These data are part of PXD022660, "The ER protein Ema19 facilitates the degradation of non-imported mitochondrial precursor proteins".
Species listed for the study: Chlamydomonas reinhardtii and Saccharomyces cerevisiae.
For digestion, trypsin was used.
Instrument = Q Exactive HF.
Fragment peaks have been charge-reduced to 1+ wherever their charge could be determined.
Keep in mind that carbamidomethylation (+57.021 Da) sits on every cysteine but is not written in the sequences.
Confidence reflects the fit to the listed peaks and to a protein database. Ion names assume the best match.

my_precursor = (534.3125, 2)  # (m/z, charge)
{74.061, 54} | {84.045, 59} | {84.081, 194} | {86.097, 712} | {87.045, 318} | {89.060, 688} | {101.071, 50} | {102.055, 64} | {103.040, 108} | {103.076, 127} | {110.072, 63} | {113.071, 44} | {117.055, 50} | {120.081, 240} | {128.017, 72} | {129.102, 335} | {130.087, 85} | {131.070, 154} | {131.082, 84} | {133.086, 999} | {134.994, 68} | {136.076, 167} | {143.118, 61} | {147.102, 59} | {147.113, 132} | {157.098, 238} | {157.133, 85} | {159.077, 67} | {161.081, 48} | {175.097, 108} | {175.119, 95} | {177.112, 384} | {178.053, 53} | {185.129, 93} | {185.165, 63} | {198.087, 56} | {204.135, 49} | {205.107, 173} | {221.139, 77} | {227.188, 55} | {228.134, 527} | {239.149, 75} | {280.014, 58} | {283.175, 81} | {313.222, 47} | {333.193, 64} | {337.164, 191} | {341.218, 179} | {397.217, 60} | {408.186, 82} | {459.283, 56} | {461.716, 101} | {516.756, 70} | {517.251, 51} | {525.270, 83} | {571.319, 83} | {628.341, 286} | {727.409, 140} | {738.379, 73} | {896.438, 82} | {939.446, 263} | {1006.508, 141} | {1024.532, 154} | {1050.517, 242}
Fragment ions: y1 at 147.113; y2 at 204.135; y6 at 571.319; y7 at 628.341; y8 at 727.409; b1 at 157.098; b2 at 228.134; b3 at 341.218; y1-NH3 at 130.087; a1 at 129.102; a3 at 313.222; imm. K-NH3 at 84.081; imm. L/I at 86.097
ID: [Carbamyl]-IALVGPNGVGK [85%]
Calculated mass: 1066.6135 Da | Bond coverage: 7 of 10 | From protein: ABC transporter ATP-binding protein ARB1 (ARB1, P40024) | Taxon: Saccharomyces cerevisiae